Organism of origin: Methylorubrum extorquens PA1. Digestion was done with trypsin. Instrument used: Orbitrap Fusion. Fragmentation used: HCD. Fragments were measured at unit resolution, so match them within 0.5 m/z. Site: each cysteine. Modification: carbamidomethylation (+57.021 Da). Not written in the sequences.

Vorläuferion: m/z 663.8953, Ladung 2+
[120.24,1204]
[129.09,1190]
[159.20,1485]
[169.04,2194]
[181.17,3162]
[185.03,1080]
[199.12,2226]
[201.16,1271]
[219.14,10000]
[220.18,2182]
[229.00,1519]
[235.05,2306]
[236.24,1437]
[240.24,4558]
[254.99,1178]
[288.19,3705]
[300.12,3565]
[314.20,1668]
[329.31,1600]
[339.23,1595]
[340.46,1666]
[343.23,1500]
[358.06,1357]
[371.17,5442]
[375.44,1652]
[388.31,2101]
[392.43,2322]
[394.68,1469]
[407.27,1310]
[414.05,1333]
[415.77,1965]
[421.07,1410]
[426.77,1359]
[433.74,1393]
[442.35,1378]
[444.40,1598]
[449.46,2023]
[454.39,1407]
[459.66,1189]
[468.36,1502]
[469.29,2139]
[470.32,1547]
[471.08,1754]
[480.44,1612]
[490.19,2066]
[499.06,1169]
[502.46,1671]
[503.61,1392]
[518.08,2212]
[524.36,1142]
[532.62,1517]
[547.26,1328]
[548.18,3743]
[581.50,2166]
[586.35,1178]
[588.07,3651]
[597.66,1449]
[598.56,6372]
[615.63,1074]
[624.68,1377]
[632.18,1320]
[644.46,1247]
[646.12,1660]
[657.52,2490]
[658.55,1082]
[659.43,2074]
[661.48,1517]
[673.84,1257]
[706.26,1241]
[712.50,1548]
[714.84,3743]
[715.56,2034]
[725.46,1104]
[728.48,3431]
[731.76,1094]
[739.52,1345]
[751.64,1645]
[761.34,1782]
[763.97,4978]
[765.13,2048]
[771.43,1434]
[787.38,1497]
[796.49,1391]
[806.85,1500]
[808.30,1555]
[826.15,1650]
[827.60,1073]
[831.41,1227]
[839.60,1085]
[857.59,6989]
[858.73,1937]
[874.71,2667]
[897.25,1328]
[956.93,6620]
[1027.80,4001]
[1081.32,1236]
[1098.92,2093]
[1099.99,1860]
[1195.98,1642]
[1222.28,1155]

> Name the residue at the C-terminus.
Arginine (R).

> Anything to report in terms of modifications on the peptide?
The answer is no.

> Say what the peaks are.
* 201.16 = a2+
* 229.00 = b2+
* 288.19 = y2+
* 300.12 = b3+
* 343.23 = a4+
* 371.17 = b4+
* 502.46 = y4+
* 598.56 = y11++
* 728.48 = y6+
* 857.59 = y7+
* 858.73 = y7+ 13C
* 1027.80 = y9+

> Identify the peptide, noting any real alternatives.
MPAAVELLTILR
Probability correct: 99%
Other contenders: none found

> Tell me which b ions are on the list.
b2, b3 and b4.

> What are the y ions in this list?
y2, y4, y6, y7, y9 and y11.

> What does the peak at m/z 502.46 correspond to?
m/z 502.46, ion y4+, the last 4 residues (TILR), charge 1+.

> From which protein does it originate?
Bifunctional glutamine synthetase adenylyltransferase/adenylyl-removing enzyme (glnE, A0A2N9AZL1), residues 562 to 573.